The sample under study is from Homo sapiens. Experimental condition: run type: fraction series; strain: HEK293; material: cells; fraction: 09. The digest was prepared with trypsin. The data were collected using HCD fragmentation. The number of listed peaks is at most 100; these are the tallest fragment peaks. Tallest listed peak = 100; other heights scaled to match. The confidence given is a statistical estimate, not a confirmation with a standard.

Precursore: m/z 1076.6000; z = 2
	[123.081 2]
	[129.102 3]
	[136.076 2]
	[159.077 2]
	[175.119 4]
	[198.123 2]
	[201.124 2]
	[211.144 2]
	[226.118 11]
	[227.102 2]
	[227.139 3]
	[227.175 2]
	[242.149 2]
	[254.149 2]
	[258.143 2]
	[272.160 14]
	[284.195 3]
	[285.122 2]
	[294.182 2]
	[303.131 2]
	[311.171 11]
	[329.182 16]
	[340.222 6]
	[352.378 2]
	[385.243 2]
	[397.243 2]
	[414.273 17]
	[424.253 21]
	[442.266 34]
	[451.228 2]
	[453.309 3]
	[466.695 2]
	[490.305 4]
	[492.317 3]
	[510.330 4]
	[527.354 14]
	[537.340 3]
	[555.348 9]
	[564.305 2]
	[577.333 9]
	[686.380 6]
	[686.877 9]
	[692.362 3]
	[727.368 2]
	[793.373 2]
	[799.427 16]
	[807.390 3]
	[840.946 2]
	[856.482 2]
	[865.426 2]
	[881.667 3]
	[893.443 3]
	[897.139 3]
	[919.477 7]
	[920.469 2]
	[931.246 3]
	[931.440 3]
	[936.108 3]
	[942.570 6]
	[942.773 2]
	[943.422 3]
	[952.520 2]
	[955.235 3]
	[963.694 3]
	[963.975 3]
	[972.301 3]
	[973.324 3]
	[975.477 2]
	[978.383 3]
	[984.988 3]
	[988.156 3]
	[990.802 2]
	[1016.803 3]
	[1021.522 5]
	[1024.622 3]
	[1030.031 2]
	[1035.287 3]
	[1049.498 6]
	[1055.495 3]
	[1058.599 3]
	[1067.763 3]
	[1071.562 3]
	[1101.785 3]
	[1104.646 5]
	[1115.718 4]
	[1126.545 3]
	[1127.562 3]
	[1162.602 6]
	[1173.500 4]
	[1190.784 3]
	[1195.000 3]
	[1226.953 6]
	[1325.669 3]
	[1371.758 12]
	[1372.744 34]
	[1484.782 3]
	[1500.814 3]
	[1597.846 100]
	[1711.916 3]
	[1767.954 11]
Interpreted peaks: 129.102 [y1-H2O], 159.077 [b2], 198.123 [internal PQ-CO], 211.144 [internal LP], 226.118 [internal PQ], 227.175 [internal IL], 254.149 [b3-H2O], 272.160 [b3], 284.195 [internal ILG], 294.182 [y2], 385.243 [b4], 414.273 [a5], 424.253 [b5-H2O], 442.266 [b5], 490.305 [y4], 527.354 [a6], 537.340 [b6-H2O], 555.348 [b6], 577.333 [y5], 686.877 [y12 2+], 692.362 [y6], 799.427 [y14 2+], 807.390 [y7], 920.469 [y8], 1049.498 [y9], 1162.602 [y10], 1372.744 [y12], 1500.814 [y13], 1597.846 [y14], 1767.954 [y16]
Suggested sequence: SAILGLPQPLLELN[+0.9840]DSPVFK
P(correct): 99%
Formula: C100H162N22O30; Calculated mass: 2151.1827 Da; Intensity explained: 59%; From protein: Exportin-5 (XPO5, Q9HAV4); Residues: 811-830; Species: Homo sapiens; Neutral mass: 2151.185 Da; Order taken from the database: S1-A2, P9-L10, P17-V18, F19-K20